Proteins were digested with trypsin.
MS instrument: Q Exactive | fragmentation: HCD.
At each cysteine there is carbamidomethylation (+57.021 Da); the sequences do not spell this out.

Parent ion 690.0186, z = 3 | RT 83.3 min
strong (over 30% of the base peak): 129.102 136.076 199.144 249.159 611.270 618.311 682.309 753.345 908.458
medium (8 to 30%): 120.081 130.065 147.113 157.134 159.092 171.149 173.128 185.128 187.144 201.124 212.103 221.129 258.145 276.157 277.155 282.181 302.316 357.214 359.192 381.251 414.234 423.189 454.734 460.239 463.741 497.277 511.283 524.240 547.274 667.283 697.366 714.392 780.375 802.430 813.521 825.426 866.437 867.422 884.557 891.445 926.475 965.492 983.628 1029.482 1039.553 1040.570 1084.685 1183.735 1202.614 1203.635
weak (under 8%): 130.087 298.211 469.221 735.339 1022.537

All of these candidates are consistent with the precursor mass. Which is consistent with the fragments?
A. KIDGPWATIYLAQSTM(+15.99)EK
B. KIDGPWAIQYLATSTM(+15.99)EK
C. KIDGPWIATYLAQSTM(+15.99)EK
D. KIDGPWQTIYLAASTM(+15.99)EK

D

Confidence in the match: 0.99
Explained peaks: imm(Y) (136.076) | y(7) (753.345) | y(1)-H2O (129.102) | y(6)-CH4SO (618.311) | y(6) (682.309) | b(8)-H2O (908.458) | y(5) (611.270) | internal IY-CO (249.159) | y(9)-CH4SO (965.492) | y(8)-CH4SO (802.430) | b(9) (1039.553) | b(8) (926.475) | y(5)-CH4SO (547.274) | b(6) (697.366) | y(9) (1029.482) | y(8) (866.437) | internal IY (277.155) | y(4) (524.240) | y(4)-CH4SO (460.239) | b(7) (825.426) | y(1) (147.113) | y(3)-CH4SO (359.192) | y(3) (423.189) | y(3)^2+ (212.103) | y(2) (276.157) | b(8)-H2O^2+ (454.734) | b(10) (1202.614) | imm(W) (159.092) | y(2)-H2O (258.145) | b(3) (357.214) | internal LA (185.128) | b(5) (511.283) | b(8)^2+ (463.741) | internal LA-CO (157.134) | b(4) (414.234) | b(9)-NH3 (1022.537) | y(1)-NH3 (130.087) | internal GPWQ (469.221) | y(7)-H2O (735.339)